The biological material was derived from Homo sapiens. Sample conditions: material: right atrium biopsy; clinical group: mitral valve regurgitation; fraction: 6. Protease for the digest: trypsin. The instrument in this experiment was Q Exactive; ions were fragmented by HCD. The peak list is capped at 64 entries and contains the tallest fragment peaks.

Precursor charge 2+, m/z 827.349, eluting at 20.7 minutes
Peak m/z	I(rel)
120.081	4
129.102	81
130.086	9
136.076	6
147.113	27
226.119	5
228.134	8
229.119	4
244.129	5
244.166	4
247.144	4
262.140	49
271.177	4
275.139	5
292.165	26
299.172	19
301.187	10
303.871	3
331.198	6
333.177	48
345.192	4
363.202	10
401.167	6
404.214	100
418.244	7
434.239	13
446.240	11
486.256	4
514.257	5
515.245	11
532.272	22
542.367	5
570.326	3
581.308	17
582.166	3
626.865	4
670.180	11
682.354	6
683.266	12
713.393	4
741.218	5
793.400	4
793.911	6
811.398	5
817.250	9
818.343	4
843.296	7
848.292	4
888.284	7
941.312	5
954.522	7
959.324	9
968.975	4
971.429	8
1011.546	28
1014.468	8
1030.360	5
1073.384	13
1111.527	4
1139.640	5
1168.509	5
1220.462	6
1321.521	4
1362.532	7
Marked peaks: 120.081: imm F | 129.102: y1-H2O | 130.086: y1-NH3 | 136.076: imm Y | 147.113: y1 | 244.129: y2-H2O | 262.140: y2 | 271.177: internal-KAA | 275.139: b2-NH3 | 292.165: b2 | 333.177: y3 | 345.192: b3-H2O | 363.202: b3 | 404.214: y4 | 418.244: internal-KAAF | 434.239: b4 | 514.257: y5-H2O | 515.245: y5-NH3 | 532.272: y5 | 581.308: b5 | 682.354: b6 | 683.266: y6 | 811.398: b7 | 818.343: prec-H2O++ | 843.296: y7 | 971.429: b8 | 1073.384: y9 | 1220.462: y10 | 1321.521: b11 | 1362.532: y12
Matches:
1. YKAAFTEC(+57.02)C(+47.98)QAADK (confidence 0.90)
Mods: carbamidomethylation on C8 and trioxidation on C9
Calculated monoisotopic mass: 1652.6811 Da
Source protein: Albumin (ALB, P02768)
Location: 185-198
Taxon: Homo sapiens
Precursor neutral mass: 1652.683 Da
Order taken from the database: Y1-K2